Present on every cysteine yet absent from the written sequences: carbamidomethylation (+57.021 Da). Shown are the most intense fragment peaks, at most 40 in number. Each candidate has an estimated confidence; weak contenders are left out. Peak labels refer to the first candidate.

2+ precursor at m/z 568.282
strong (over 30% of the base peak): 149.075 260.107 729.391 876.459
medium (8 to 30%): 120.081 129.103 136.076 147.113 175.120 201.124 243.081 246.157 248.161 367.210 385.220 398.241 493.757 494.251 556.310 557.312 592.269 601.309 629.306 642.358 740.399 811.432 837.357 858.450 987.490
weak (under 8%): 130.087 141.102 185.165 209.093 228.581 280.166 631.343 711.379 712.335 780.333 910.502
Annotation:
m/z 120.081: imm F
m/z 129.103: y1-H2O
m/z 130.087: y1-NH3
m/z 147.113: y1
m/z 201.124: int(SL)
m/z 243.081: b2-NH3
m/z 248.161: y2
m/z 260.107: b2
m/z 367.210: y3-H2O
m/z 385.220: y3
m/z 493.757: y9-H2O^2
m/z 494.251: y9-NH3^2
m/z 642.358: y6
m/z 711.379: y7-H2O
m/z 729.391: y7
m/z 858.450: y8-H2O
m/z 876.459: y8
m/z 987.490: y9-NH3
Candidates, best first:
#1 MQFSGSLHTK, 0.99
Mods: none
Explained intensity: 62%
Cleavages seen: 6 of 9
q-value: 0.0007
From protein: Regulator of nonsense transcripts 1 (UPF1, Q92900)
Organism: Homo sapiens
Peptide ends: one end was not made by the enzyme

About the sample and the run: Source species: Homo sapiens. Recorded for this sample: material: stress granule immunoprecipitate; genotype: FUS P525L; treatment: anti-GFP pull-down (GFP-G3BP1); stress: sodium arsenite 0.5 mM. Digestion protease: trypsin. The peptide ions were fragmented by HCD; the mass spectrometer was Orbitrap Exploris 480.